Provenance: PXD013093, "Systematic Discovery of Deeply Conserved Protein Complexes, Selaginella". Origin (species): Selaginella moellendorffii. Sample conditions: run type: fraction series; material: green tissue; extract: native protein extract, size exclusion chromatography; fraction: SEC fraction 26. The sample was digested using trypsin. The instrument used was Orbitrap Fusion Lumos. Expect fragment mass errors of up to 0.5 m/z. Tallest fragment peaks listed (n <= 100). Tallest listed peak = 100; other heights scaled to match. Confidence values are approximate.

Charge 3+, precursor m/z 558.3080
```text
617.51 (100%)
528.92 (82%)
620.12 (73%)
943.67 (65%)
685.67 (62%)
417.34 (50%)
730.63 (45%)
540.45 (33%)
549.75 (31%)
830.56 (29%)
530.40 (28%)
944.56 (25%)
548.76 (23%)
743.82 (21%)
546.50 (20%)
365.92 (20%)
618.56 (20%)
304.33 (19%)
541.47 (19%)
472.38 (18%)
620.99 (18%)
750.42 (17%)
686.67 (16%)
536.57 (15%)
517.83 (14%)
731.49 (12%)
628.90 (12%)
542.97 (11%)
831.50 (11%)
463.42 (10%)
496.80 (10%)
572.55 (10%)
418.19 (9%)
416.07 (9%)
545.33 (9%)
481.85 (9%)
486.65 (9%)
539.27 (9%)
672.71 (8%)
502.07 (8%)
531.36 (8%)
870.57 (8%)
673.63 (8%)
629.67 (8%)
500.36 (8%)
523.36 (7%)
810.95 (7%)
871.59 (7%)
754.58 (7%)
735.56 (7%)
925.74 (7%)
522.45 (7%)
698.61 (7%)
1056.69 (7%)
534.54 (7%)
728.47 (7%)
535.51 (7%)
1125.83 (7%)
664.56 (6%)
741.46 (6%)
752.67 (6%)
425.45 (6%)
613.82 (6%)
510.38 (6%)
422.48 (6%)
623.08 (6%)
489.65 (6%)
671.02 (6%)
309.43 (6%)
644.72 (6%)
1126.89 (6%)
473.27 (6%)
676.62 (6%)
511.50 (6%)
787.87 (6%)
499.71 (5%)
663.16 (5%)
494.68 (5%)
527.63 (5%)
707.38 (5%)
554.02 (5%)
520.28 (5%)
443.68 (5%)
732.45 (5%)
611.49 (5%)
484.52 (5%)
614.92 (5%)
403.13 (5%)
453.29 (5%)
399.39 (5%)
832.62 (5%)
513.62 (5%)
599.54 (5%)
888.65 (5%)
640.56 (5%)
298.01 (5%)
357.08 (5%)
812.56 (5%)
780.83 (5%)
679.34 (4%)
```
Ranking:
  SVEQLSDALISILER (99%)
Molecular formula: C72H125N19O26
Intensity explained: 57%
Bond coverage: 6 of 14
Residues the ladder does not order: S1-A8, E14-R15
Fragment matches: 617.51: y5; 528.92: b10²⁺; 620.12: b12-H2O²⁺; 943.67: b9; 685.67: b13²⁺; 417.34: y3; 730.63: y6; 540.45: b5-NH3; 830.56: b8; 530.40: y4; 944.56: b9 isotope; 365.92: y6²⁺; 618.56: y5 isotope; 304.33: y2; 472.38: b9²⁺; 731.49: y6 isotope; 628.90: b12²⁺; 831.50: b8 isotope; 463.42: b9-H2O²⁺; 572.55: b11²⁺; 418.19: y3 isotope; 416.07: b8²⁺; 531.36: y4 isotope; 1056.69: b10; 422.48: y7²⁺; 399.39: y3-H2O; 599.54: y5-H2O; 812.56: b8-H2O